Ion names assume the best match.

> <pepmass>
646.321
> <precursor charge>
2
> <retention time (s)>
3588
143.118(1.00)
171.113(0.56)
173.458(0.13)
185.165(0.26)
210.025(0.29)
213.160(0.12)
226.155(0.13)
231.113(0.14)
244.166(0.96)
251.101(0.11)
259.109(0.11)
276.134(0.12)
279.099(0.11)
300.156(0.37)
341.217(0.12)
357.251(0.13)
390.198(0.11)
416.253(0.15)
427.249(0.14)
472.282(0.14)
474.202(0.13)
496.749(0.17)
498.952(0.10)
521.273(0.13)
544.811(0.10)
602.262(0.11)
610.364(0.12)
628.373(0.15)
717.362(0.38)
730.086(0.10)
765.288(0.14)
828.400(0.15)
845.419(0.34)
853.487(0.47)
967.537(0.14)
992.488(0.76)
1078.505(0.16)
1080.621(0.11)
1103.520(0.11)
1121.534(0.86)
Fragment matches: y2 (244.166); y3 (357.251); y4 (472.282); y6 (717.362); y7 (845.419); y8 (992.488); y8^2 (496.749); y9 (1121.534); b2 (171.113); b3 (300.156); y2-18 (226.155); y7-17 (828.400); y9-18 (1103.520); a2 (143.118); internal FQ (276.134); internal NMDI (474.202)
Proposed sequence: AVEFQNMDIPK
Confidence in the match: very high, 99%
Cleavages seen: 7 of 10
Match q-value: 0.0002
Source protein: DNA-directed RNA polymerase subunit beta' (rpoC, Q3ZX00)
Location: 630-640
Order not shown by the fragments: A1-V2, N6-M7, P10-K11

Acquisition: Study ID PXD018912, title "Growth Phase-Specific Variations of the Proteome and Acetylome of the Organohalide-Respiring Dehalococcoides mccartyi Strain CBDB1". The sample originates from Dehalococcoides mccartyi CBDB1. Recorded for this sample: strain: CBDB1; material: cells; medium: carbonate-buffered synthetic medium with acetate, hydrogen and 1,2,3-trichlorobenzene. Proteins were proteolysed with trypsin.